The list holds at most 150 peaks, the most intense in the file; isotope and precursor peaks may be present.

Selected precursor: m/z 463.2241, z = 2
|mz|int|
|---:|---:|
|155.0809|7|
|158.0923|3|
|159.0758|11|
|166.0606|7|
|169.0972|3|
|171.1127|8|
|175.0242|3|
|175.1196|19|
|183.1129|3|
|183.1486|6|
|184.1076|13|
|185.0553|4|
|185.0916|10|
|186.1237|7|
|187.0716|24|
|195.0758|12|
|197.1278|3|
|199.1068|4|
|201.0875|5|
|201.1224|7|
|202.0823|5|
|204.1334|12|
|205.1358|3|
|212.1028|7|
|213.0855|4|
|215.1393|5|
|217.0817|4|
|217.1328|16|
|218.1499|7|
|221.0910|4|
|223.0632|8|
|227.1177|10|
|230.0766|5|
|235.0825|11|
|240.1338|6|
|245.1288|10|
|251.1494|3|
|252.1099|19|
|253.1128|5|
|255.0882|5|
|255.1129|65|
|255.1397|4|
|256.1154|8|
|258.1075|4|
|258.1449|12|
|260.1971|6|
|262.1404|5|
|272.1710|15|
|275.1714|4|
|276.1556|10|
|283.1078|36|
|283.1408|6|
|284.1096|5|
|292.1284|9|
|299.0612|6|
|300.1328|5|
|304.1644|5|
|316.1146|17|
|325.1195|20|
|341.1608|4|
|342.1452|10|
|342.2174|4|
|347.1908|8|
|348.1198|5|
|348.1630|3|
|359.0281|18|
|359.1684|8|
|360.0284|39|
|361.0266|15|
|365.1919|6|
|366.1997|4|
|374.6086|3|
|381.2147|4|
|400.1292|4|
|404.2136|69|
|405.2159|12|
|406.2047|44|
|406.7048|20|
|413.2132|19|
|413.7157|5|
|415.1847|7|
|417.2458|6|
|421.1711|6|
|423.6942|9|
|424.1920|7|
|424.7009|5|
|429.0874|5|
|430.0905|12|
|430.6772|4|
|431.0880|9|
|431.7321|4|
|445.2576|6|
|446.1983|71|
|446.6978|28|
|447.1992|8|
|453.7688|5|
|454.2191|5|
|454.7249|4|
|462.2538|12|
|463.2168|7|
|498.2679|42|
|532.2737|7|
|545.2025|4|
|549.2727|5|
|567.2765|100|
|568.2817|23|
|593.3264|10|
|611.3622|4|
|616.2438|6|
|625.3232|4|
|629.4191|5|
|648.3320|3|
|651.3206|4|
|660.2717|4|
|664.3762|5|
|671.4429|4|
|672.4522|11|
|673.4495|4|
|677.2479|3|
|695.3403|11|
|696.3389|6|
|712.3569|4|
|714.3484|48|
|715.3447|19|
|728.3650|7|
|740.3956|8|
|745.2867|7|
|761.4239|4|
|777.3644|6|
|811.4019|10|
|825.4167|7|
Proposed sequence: NPFYGAEK
How sure: very high
Mods: none
Matched intensity: 30%
Backbone bonds with an ion: 6 of 7
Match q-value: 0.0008
Source protein: Ferredoxin oxidoreductase gamma subunit (forG1, O67256)
Species: Aquifex aeolicus
Neutral mass: 924.434 Da
Assignments:
y2+	276.1556
y3+	347.1908
y4+	404.2136
y5+	567.2765
y6+	714.3484
y7+	811.4019
y7++	406.2047
b2+	212.1028
b3+	359.1684
y2-H2O+	258.1449
y5-H2O+	549.2727
b2-NH3+	195.0758
b3-H2O+	341.1608
b3-NH3+	342.1452
a2+	184.1076
precursor-H2O++	454.2191
internal GAE	258.1075
internal YGA	292.1284
internal YGAE	421.1711
y4+ isotope	405.2159
y7++ isotope	406.7048
precursor-H2O++ isotope	454.7249
y5+ isotope	568.2817

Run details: The sample material stems from Aquifex aeolicus. Sample conditions: strain: VF5; material: cells; medium: SME mineral medium with thiosulfate under H2/CO2; time: late exponential phase; extract: total protein extract (5% SDS), S-Trap digestion. Digestion of the proteins employed trypsin. Precursors were fragmented using HCD; instrument: Q Exactive.